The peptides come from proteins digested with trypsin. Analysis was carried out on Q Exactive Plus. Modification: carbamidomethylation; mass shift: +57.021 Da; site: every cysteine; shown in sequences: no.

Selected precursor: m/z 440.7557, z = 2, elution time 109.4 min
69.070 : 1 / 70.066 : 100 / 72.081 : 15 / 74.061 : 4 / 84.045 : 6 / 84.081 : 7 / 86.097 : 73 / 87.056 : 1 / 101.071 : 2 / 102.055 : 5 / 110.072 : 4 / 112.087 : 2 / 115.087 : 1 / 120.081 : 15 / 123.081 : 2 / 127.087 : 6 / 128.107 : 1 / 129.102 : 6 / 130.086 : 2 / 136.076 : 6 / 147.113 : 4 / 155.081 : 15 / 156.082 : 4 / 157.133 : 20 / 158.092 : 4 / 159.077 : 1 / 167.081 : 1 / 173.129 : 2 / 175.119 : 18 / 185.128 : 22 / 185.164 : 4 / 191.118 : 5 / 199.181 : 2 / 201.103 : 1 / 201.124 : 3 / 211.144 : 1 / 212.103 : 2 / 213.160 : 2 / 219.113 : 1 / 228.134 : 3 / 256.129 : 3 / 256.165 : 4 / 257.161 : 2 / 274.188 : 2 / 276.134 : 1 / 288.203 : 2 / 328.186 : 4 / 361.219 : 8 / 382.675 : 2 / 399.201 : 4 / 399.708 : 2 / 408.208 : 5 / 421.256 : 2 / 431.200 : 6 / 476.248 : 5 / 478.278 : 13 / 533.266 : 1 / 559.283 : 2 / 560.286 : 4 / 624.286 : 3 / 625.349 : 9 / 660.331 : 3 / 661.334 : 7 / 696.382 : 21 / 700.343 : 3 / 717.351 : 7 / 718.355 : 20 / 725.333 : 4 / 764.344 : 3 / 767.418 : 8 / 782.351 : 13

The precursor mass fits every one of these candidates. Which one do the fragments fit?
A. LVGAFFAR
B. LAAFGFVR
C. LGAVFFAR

The answer is LAAFGFVR, option B. The number of matched b and y ions is 3 for A, 9 for B and 2 for C.

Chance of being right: 99%
Matched peaks: imm. V (72.081), imm. L/I (86.097), imm. R-NH3 (112.087), imm. F (120.081), a2+ (157.133), y1-NH3+ (158.092), y1+ (175.119), b2+ (185.128), internal AF-CO (191.118), internal AF (219.113), b3+ (256.165), y2-NH3+ (257.161), y2+ (274.188), internal AFG (276.134), y3+ (421.256), y4+ (478.278), y5+ (625.349), y6+ (696.382), y7+ (767.418)